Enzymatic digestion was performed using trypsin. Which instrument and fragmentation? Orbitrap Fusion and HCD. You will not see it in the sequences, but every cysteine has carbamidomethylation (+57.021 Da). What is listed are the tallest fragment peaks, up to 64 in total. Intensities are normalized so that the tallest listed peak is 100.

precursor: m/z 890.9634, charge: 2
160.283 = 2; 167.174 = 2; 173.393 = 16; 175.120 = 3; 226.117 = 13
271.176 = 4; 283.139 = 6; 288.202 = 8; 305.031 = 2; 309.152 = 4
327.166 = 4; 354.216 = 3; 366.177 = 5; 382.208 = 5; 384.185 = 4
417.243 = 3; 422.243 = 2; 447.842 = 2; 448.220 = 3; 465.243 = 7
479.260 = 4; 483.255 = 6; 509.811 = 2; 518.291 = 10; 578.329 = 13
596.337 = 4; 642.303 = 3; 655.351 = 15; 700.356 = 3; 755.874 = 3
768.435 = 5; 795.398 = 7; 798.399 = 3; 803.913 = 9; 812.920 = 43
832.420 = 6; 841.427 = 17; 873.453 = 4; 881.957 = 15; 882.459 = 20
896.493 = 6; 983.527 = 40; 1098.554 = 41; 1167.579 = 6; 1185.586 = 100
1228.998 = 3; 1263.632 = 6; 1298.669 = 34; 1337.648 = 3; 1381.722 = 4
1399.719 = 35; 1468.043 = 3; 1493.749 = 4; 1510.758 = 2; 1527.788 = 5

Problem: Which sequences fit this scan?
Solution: VGPQTISN[Deamidated]SQLHTELR
Probability correct: 99%

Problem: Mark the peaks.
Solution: 175.120 -> y1, 226.117 -> internal PQ, 271.176 -> y2-NH3, 283.139 -> internal GPQ, 288.202 -> y2, 327.166 -> internal PQT, 354.216 -> a4, 382.208 -> b4, 384.185 -> internal GPQT, 417.243 -> y3, 465.243 -> b5-H2O, 483.255 -> b5, 518.291 -> y4, 578.329 -> b6-H2O, 596.337 -> b6, 655.351 -> y5, 700.356 -> y12(2+), 755.874 -> y13-NH3(2+), 768.435 -> y6, 795.398 -> b15-NH3(2+), 798.399 -> b8, 803.913 -> b15(2+), 812.920 -> y14(2+), 832.420 -> y15-H2O(2+), 841.427 -> y15(2+), 881.957 -> precursor-H2O(2+), 882.459 -> precursor-NH3(2+), 896.493 -> y7, 983.527 -> y8, 1098.554 -> y9, 1167.579 -> y10-H2O, 1185.586 -> y10, 1263.632 -> b12, 1298.669 -> y11, 1399.719 -> y12, 1510.758 -> y13-NH3, 1527.788 -> y13

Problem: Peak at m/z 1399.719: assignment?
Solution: For m/z 1399.719, the assignment is y12: the last 12 residues (TISNSQLHTELR), charge 1+.

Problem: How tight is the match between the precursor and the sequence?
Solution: By calculation the m/z is 890.9630, which means an error of +0.4 ppm.